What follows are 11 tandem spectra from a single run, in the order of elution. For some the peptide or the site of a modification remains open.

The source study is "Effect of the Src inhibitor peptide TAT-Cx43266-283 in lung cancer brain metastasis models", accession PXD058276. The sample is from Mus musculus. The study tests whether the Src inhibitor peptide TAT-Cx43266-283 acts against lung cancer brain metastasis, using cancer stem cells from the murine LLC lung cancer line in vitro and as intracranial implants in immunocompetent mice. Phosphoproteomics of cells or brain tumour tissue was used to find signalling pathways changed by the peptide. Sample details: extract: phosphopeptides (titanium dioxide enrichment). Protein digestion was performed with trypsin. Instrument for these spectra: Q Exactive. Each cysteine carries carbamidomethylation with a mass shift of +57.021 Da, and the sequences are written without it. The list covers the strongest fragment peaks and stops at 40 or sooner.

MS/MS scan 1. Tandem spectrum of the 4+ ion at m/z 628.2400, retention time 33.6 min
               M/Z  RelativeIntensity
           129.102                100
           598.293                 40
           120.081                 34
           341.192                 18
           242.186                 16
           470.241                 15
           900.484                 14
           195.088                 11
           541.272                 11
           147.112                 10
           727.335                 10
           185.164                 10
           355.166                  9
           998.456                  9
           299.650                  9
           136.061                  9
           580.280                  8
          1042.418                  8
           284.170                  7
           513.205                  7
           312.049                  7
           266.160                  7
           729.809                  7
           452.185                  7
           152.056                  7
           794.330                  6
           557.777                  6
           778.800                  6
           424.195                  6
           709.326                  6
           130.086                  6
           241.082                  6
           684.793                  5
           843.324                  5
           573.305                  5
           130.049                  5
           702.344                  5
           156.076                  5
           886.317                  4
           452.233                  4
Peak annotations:
120.081	imm. F
129.102	y_1-H2O
130.086	y_1-NH3
147.112	y_1
195.088	int GH
242.186	b_2
266.160	y_2-H2O
284.170	y_2
299.650	y_6++
341.192	y_3
355.166	y_7-H2O++
541.272	y_5
573.305	b_5-H3PO4
580.280	y_6-H2O
598.293	y_6
684.793	y_13-H3PO4++
702.344	b_6-H3PO4
709.326	y_7-H2O
727.335	y_7
778.800	b_13-H3PO4++
843.324	b_14-H3PO4++
Shortlist: {"LKFS(+79.97)DEEDGRDS(+79.97)DEEGAEGHK": "confident, 99%"}
Matched intensity: 70%

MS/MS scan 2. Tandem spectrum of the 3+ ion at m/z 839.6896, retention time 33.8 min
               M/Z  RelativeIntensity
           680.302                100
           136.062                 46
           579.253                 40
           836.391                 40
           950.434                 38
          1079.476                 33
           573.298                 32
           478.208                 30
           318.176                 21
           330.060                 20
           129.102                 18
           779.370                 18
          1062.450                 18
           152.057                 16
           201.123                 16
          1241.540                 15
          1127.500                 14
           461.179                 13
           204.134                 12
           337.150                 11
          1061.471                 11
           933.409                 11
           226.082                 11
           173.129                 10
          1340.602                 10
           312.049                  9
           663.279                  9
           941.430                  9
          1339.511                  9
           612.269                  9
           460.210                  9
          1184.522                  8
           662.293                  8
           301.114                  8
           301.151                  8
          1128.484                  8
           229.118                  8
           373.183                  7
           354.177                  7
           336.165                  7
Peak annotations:
129.102	y_1-H2O
173.129	a_2
201.123	b_2
204.134	y_2
229.118	int VE
301.114	int ENG
301.151	y_3-NH3
318.176	y_3
373.183	int SER
461.179	y_4-NH3
478.208	y_4
573.298	b_5
579.253	y_5
662.293	y_6-H2O
663.279	y_6-NH3
680.302	y_6
779.370	y_7
836.391	y_8
933.409	y_9-NH3
941.430	b_9-H3PO4
950.434	y_9
1061.471	y_10-H2O
1062.450	y_10-NH3
1079.476	y_10
1127.500	b_11-H3PO4
1184.522	b_12-H3PO4
1241.540	b_13-H3PO4
1339.511	b_13
1340.602	b_14-H3PO4
Shortlist: {"LSSERPSS(+79.97)DGEGGVENGVTTCNGK": "possible, 50%", "LSSERPS(+79.97)SDGEGGVENGVTTCNGK": "possible, 50%"}
These differ only in where the modification sits.

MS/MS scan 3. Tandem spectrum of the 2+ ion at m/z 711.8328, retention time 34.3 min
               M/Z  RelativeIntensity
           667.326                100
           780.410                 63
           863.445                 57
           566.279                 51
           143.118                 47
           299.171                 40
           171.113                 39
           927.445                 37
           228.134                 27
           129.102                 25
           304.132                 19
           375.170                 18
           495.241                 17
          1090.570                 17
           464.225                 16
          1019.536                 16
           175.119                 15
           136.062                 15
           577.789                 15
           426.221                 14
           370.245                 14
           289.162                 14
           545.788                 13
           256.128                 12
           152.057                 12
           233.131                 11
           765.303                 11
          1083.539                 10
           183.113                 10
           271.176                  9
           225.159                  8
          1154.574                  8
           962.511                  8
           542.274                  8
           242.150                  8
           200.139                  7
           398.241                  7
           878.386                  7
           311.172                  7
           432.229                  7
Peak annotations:
143.118	a_2
171.113	b_2
175.119	y_1
228.134	int VAG
242.150	b_3
271.176	a_4
289.162	y_2
299.171	b_4
304.132	int GVM(+15.99)
370.245	a_5
375.170	int AGVM(+15.99)
398.241	b_5
426.221	y_3
464.225	y_8-H3PO4++
495.241	y_4-H3PO4
542.274	y_10-H3PO4++
566.279	y_5-H3PO4
577.789	y_11-H3PO4++
667.326	y_6-H3PO4
765.303	y_6
780.410	y_7-H3PO4
878.386	y_7
927.445	y_8-H3PO4
1083.539	y_10-H3PO4
1154.574	y_11-H3PO4
Shortlist: {"AVAGVM(+15.99)ITAS(+79.97)HNR": "confident, 99%"}
Matched intensity: 73%

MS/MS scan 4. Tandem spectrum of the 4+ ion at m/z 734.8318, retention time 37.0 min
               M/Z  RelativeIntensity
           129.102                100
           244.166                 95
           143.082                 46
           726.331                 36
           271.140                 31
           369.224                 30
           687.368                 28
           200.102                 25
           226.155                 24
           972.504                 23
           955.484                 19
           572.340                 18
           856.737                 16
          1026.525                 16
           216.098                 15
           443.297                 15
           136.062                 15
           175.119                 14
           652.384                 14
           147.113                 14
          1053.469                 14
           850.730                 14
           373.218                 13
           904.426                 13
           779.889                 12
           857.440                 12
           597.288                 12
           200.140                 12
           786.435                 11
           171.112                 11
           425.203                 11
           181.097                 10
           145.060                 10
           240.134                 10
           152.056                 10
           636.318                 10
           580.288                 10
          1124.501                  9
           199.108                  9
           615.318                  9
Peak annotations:
129.102	y_1-H2O
143.082	b_2
147.113	y_1
226.155	y_2-H2O
244.166	y_2
271.140	b_3
425.203	int PPTE
443.297	y_4
572.340	y_5
597.288	int PPTETA
615.318	y_11++
687.368	y_6
779.889	y_14++
786.435	y_7
972.504	y_9
Shortlist: {"AAQPPTETAES(+79.97)SQAEEEKDAVDEAKPK": "unlikely, 30%", "AAQPPTETAESS(+79.97)QAEEEKDAVDEAKPK": "unlikely, 20%", "AAQPPTET(+79.97)AESSQAEEEKDAVDEAKPK": "unlikely, 20%", "AAQPPT(+79.97)ETAESSQAEEEKDAVDEAKPK": "unlikely, 15%"}
These differ only in where the modification sits.

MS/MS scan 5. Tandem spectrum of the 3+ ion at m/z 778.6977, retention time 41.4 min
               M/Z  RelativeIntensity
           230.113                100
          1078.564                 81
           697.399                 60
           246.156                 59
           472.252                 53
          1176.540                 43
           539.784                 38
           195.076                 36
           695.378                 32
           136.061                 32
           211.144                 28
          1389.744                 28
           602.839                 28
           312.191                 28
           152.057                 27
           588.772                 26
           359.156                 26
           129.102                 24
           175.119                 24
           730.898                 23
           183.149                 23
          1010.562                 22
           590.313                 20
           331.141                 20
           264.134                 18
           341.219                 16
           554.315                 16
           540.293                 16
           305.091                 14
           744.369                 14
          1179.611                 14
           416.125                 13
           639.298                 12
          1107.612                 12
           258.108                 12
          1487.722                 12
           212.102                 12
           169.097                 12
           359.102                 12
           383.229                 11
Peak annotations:
169.097	int AP
175.119	y_1
183.149	int PL-CO
211.144	int PL
212.102	b_2-H2O
230.113	b_2
246.156	y_2
258.108	int QE
305.091	int SCG
312.191	int PLT
331.141	int CGI
359.156	b_3
383.229	int APLT
472.252	y_4
539.784	y_10-H3PO4++
588.772	y_10++
590.313	y_11-H3PO4++
639.298	y_11++
695.378	y_13-H3PO4++
697.399	y_6
730.898	y_14-H3PO4++
744.369	y_13++
1078.564	y_10-H3PO4
1176.540	y_10
1179.611	y_11-H3PO4
1389.744	y_13-H3PO4
1487.722	y_13
Shortlist: {"TQESCGIAPLTPSQS(+79.97)PKPEAR": "probable, 90%", "TQESCGIAPLTPS(+79.97)QSPKPEAR": "unlikely, 10%"}
These differ only in where the modification sits.
Matched intensity: 75%

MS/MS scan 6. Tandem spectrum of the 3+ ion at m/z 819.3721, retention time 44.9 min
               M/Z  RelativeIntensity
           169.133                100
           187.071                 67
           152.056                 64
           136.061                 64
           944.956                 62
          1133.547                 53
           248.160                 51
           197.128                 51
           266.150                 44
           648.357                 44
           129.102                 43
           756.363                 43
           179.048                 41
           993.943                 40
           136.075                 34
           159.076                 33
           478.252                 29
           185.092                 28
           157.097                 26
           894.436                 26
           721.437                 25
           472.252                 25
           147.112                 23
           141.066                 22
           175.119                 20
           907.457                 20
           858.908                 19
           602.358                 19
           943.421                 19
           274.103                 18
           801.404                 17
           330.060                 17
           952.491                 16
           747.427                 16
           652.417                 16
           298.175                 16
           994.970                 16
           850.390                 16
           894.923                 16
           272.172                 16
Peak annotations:
129.102	y_1-H2O
147.112	y_1
157.097	int VG
159.076	a_2
169.133	int PV-CO
185.092	int SP
187.071	b_2
197.128	int PV
248.160	y_2
274.103	b_3
298.175	int PVT
478.252	y_4
648.357	y_6
747.427	y_7
801.404	y_15-H3PO4++
850.390	y_15++
858.908	y_16-H3PO4++
894.436	y_17-H3PO4++
907.457	y_8
943.421	y_17++
944.956	y_18-H3PO4++
993.943	y_18++
1133.547	y_10
Shortlist: {"GESPVTADVS(+79.97)RGSPECVGLTETK": "possible, 60%", "GESPVTADVSRGS(+79.97)PECVGLTETK": "possible, 40%"}
These differ only in where the modification sits.

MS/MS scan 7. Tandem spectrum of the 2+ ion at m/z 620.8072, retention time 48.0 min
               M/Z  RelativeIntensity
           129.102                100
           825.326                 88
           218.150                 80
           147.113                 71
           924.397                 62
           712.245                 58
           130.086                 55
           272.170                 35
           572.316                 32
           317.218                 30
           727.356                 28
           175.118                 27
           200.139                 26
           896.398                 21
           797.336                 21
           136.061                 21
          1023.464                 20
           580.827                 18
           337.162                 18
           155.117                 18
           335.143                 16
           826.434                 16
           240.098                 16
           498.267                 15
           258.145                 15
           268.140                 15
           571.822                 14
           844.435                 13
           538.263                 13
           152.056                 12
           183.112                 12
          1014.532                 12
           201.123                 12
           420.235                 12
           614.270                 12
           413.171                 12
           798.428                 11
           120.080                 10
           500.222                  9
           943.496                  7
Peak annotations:
129.102	y_1-H2O
130.086	y_1-NH3
147.113	y_1
200.139	y_2-H2O
201.123	y_2-NH3
218.150	y_2
268.140	b_2
317.218	y_3
337.162	b_3-H3PO4
413.171	b_6++
500.222	b_4-H3PO4
571.822	p-H3PO4++
614.270	b_5-H3PO4
712.245	b_5
727.356	b_6-H3PO4
797.336	a_6
825.326	b_6
896.398	a_7
924.397	b_7
1023.464	b_8
Shortlist: {"(-17.03)-QRS(+79.97)YNLVVAK": "confident, 99%"}
Matched intensity: 69%

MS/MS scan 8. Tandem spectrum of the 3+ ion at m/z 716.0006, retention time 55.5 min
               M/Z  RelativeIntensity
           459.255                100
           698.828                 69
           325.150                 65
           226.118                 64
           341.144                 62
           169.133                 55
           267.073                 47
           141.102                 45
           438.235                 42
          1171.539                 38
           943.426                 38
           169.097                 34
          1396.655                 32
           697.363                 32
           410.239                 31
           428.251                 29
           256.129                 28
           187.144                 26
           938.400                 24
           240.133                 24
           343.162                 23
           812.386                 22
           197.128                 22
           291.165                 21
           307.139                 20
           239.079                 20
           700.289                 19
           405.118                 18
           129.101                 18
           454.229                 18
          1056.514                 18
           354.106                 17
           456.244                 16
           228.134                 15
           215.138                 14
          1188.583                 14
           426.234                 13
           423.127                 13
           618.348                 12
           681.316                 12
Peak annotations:
129.101	y_1-H2O
169.097	b_2-H3PO4
169.133	int PV-CO
197.128	int PV
226.118	int PQ
239.079	a_2
256.129	b_3-H3PO4
267.073	b_2
291.165	y_3
341.144	int PQD
343.162	b_4-H3PO4
354.106	b_3
423.127	b_4-H2O
454.229	int PQDI
456.244	b_5-H3PO4
459.255	y_5
697.363	y_7
698.828	y_13++
812.386	y_8
943.426	y_9
1056.514	y_10
1171.539	y_11
1396.655	y_13
Shortlist: {"S(+79.97)VSSIPVPQDIMDTHPASGK": "probable, 95%"}
Matched intensity: 66%

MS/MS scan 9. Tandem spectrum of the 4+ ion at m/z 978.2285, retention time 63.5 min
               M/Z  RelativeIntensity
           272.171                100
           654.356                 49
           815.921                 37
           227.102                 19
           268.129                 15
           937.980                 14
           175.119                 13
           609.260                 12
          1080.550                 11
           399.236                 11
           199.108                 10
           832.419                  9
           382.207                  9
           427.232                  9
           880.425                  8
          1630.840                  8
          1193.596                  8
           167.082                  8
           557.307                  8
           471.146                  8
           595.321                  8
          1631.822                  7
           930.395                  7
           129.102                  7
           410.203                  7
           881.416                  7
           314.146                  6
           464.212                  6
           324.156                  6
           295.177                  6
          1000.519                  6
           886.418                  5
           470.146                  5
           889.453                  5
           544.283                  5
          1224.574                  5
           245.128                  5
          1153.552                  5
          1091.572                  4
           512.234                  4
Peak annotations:
175.119	y_1
199.108	int PT
227.102	int PE
245.128	y_2-NH3
314.146	b_4
324.156	int PPE
399.236	a_5
410.203	b_5-NH3
427.232	b_5
512.234	int PEPST
544.283	y_16+++
557.307	y_5
595.321	b_7
654.356	y_6
815.921	y_16++
889.453	y_17++
937.980	y_18++
1080.550	y_21++
1153.552	y_11
1193.596	y_23++
1224.574	y_12
1630.840	y_16
Shortlist: {"AGQGIPAPPEAS(+79.97)PTAVPEPSTPFPPVLASGMSHPPPTSR": "likely, 80%", "AGQGIPAPPEASPT(+79.97)AVPEPSTPFPPVLASGMSHPPPTSR": "unlikely, 5%"}
These differ only in where the modification sits.

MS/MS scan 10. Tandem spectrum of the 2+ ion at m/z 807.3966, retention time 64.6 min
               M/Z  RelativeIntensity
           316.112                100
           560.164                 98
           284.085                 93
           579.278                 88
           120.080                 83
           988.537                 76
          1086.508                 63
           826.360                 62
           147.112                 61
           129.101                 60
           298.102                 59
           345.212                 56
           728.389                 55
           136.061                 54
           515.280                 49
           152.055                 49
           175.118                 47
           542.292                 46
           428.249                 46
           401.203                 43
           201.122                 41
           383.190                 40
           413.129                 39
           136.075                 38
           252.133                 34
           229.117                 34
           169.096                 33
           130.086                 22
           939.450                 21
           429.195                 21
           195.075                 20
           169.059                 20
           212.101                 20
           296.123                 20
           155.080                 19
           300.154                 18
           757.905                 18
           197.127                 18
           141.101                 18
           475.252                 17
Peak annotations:
120.080	imm. F
129.101	y_1-H2O
130.086	y_1-NH3
147.112	y_1
201.122	int IS
229.117	int DL
298.102	b_3-H2O
300.154	int ADL
316.112	b_3
345.212	y_3
401.203	a_4
428.249	y_4-H3PO4
429.195	b_4
475.252	int DLVF
542.292	y_5-H3PO4
728.389	y_7-H3PO4
826.360	y_7
939.450	y_8
988.537	y_9-H3PO4
1086.508	y_9
Shortlist: {"EADLVFISVNT(+79.97)PTK": "confident, 99%"}
Matched intensity: 55%

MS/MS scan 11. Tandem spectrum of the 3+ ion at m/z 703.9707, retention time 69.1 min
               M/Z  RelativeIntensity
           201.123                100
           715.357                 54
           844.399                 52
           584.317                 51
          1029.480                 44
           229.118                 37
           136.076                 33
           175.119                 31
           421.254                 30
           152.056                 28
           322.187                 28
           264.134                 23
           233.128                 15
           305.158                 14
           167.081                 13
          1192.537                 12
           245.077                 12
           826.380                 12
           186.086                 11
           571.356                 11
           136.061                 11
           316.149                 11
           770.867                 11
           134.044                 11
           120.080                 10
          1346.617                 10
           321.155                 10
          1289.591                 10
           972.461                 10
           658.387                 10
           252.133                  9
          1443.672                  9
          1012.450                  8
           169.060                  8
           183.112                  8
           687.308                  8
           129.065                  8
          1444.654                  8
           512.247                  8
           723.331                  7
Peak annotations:
120.080	imm. F
136.076	imm. Y
175.119	y_1
186.086	int GQ
201.123	a_2
229.118	b_2
252.133	int PPG
305.158	y_2-NH3
316.149	b_3
322.187	y_2
421.254	y_3
512.247	int PPGPY
584.317	y_4
715.357	y_5
723.331	b_8-H3PO4
770.867	y_13++
844.399	y_6
972.461	y_7
1012.450	y_8-NH3
1029.480	y_8
1192.537	y_9
1289.591	y_10
1346.617	y_11
1443.672	y_12
Shortlist: {"DLSSS(+79.97)PPGPYGQEMYVFR": "likely, 80%", "DLSS(+79.97)SPPGPYGQEMYVFR": "unlikely, 20%"}
These differ only in where the modification sits.